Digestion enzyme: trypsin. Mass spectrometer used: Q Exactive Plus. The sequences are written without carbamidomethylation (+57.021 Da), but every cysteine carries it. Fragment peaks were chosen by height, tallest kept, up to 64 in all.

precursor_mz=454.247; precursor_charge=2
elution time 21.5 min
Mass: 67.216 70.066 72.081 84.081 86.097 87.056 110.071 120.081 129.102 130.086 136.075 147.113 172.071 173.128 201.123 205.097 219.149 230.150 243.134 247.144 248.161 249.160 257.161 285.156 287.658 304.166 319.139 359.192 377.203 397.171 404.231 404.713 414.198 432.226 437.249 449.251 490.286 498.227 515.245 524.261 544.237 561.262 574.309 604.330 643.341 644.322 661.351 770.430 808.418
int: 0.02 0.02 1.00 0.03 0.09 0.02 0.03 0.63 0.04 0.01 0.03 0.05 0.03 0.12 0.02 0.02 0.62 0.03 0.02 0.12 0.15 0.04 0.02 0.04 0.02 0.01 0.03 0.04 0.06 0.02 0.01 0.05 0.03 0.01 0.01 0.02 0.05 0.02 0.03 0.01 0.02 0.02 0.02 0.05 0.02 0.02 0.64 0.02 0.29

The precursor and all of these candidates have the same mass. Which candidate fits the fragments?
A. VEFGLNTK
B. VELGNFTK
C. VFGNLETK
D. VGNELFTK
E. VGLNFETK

C

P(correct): 0.99
Labelled peaks:
| m/z | ion |
|---|---|
| 72.081 | immonium V |
| 84.081 | immonium K-NH3 |
| 86.097 | immonium L/I |
| 87.056 | immonium N |
| 120.081 | immonium F |
| 129.102 | y1-H2O |
| 130.086 | y1-NH3 |
| 147.113 | y1 |
| 172.071 | int. GN |
| 205.097 | int. FG |
| 219.149 | a2 |
| 230.150 | y2-H2O |
| 243.134 | int. LE |
| 247.144 | b2 |
| 248.161 | y2 |
| 285.156 | int. GNL |
| 304.166 | b3 |
| 319.139 | int. FGN |
| 359.192 | y3-H2O |
| 377.203 | y3 |
| 404.713 | y7++ |
| 414.198 | int. GNLE |
| 432.226 | int. FGNL |
| 490.286 | y4 |
| 604.330 | y5 |
| 643.341 | y6-H2O |
| 644.322 | y6-NH3 |
| 661.351 | y6 |
| 808.418 | y7 |